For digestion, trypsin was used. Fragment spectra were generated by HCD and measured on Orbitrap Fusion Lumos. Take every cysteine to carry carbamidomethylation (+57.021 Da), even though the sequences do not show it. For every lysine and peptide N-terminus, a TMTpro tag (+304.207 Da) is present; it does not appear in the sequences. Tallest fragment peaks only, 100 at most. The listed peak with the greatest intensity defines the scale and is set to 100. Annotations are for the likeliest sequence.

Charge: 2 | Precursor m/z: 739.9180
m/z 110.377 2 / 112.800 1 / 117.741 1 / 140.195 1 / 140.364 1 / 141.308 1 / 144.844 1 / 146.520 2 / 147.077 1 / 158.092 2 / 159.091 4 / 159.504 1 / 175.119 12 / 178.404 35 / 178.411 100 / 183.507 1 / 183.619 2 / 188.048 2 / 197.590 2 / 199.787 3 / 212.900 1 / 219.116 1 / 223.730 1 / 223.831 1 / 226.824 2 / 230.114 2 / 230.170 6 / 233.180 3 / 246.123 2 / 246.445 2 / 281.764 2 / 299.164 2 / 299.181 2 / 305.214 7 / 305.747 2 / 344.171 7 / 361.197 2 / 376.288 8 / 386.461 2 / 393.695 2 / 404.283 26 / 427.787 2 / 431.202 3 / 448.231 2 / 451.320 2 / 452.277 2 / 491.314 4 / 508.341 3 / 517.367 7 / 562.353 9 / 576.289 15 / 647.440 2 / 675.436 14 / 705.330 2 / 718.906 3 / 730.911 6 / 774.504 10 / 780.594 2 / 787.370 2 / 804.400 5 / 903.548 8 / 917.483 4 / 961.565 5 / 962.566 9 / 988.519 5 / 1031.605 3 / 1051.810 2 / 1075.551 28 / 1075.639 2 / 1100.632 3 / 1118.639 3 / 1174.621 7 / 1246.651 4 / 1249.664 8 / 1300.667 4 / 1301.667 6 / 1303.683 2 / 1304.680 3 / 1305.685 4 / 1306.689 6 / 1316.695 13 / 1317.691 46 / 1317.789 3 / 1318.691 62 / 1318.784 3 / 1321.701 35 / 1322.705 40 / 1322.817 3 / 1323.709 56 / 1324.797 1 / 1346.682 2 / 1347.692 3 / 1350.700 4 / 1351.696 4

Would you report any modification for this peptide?
No, nothing to report.

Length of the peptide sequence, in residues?
10 residues long.

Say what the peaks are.
- 175.119: y1
- 361.197: y2
- 448.231: y3
- 576.289: y4
- 705.330: y5
- 804.400: y6
- 917.483: y7
- 988.519: y8
- 1075.551: y9
- 404.283: b1
- 491.314: b2
- 562.353: b3
- 675.436: b4
- 774.504: b5
- 903.548: b6
- 1031.605: b7
- 1118.639: b8
- 158.092: y1-NH3
- 344.171: y2-NH3
- 431.202: y3-NH3
- 787.370: y6-NH3
- 393.695: y6-H2O++
- 1100.632: b8-H2O
- 376.288: a1
- 647.440: a4
- 730.911: prec-H2O++
- 159.091: imm W
- 305.214: cleaved tag

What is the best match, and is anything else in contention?
#1 VSAIVEQSWR | 99%

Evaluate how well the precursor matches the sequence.
A theoretical m/z of 739.9180 puts the error at +0.1 ppm.

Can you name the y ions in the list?
y1, y2, y3, y4, y5, y6, y7, y8 and y9.

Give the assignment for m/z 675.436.
For m/z 675.436, the assignment is b4: the first 4 residues (VSAI), charge 1+.